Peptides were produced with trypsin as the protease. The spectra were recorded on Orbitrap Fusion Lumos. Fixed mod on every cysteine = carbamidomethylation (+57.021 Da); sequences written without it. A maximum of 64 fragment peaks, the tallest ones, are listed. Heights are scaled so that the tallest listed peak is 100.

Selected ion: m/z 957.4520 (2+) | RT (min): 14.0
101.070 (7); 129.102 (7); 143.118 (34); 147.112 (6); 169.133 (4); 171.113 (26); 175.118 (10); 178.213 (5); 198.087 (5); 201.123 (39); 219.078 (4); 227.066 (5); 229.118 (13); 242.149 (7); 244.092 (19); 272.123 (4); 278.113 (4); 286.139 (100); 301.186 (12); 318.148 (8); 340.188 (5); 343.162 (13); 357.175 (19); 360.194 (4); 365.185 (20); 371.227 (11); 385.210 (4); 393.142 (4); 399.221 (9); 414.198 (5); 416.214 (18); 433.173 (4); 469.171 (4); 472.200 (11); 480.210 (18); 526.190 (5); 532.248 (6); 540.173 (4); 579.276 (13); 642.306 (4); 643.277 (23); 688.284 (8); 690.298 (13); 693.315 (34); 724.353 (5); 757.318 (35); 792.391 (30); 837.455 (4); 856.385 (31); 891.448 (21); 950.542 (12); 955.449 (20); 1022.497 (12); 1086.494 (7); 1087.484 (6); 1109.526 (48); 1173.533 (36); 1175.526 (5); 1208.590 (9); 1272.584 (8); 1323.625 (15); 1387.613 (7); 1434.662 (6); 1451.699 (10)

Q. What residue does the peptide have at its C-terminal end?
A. Lysine (K).

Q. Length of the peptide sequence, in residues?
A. 17 residues long.

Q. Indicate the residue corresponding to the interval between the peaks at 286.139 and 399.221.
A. The two peaks differ by 113.082; this matches leucine or isoleucine (L/I), residue mass 113.084.

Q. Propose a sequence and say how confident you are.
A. {"GIDIQDVSMVVNYDM[Oxidation]AK": "99%"}

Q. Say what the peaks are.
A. 101.070 immonium Q; 129.102 y1-H2O; 143.118 a2; 147.112 y1; 171.113 b2; 201.123 y2-NH3; 219.078 internal-SM; 229.118 internal-ID; 242.149 internal-IQ; 244.092 internal-QD; 278.113 internal-NY; 286.139 b3; 301.186 y3-CH4SO; 318.148 internal-VSM; 343.162 internal-QDV; 357.175 internal-DIQ; 365.185 y3; 371.227 a4; 393.142 internal-NYD; 399.221 b4; 416.214 y4-CH4SO; 433.173 internal-DVSM; 472.200 internal-DIQD; 480.210 y4; 540.173 internal-NYDM[Oxidation]; 579.276 y5-CH4SO; 642.306 b6; 643.277 y5; 693.315 y6-CH4SO; 724.353 b7-NH3; 757.318 y6; 792.391 y7-CH4SO; 856.385 y7; 955.449 y8; 1022.497 y9-CH4SO; 1086.494 y9; 1109.526 y10-CH4SO; 1173.533 y10; 1208.590 y11-CH4SO; 1272.584 y11; 1323.625 y12-CH4SO; 1387.613 y12

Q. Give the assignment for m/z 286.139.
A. The ion observed at m/z 286.139 is b3. It represents the first 3 residues (GID), charge 1+.